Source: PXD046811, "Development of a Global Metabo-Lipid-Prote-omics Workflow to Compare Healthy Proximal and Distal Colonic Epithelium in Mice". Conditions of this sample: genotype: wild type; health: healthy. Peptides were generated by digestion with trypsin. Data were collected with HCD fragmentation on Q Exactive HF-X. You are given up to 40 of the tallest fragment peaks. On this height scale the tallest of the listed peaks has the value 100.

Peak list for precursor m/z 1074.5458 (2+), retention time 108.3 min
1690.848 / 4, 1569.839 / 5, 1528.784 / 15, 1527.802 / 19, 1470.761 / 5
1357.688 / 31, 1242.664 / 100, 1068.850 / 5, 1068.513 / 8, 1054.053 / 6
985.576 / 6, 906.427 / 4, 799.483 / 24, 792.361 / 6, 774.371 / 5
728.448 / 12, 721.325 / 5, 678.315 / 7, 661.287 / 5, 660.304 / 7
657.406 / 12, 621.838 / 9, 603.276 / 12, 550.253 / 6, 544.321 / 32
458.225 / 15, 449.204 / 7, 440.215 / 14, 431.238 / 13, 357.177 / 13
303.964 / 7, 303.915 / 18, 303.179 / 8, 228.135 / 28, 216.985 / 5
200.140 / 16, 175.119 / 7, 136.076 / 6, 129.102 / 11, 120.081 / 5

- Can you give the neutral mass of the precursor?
  Subtract 1.00728 from the m/z and multiply the result by 2: 2147.077 Da.

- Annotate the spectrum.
  136.076: Y immonium; 175.119: y1; 200.140: a2; 228.135: b2; 303.179: y2; 357.177: b3; 431.238: y3; 440.215: b4-H2O; 449.204: YGLD internal; 458.225: b4; 544.321: y4; 603.276: b5-H2O; 621.838: y11++; 657.406: y5; 660.304: b6-H2O; 661.287: b6-NH3; 678.315: b6; 728.448: y6; 774.371: b7-NH3; 799.483: y7; 906.427: b8; 985.576: y9; 1242.664: y11; 1357.688: y12; 1470.761: y13; 1527.802: y14; 1690.848: y15

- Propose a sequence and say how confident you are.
  NLETYGLDPC(cam)SVAAILQQR (prob. 99%)

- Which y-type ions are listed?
  y1, y2, y3, y4, y5, y6, y7, y9, y11, y12, y13, y14 and y15.

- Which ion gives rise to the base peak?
  What appears at m/z 1242.664 is y11, namely the last 11 residues (PCSVAAILQQR), charge 1+.

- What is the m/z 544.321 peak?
  Peak at m/z 544.321, assigned y4: the last 4 residues (LQQR), charge 1+.

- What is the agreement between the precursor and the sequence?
  The error is +4.2 ppm relative to the theoretical m/z of 1074.5413.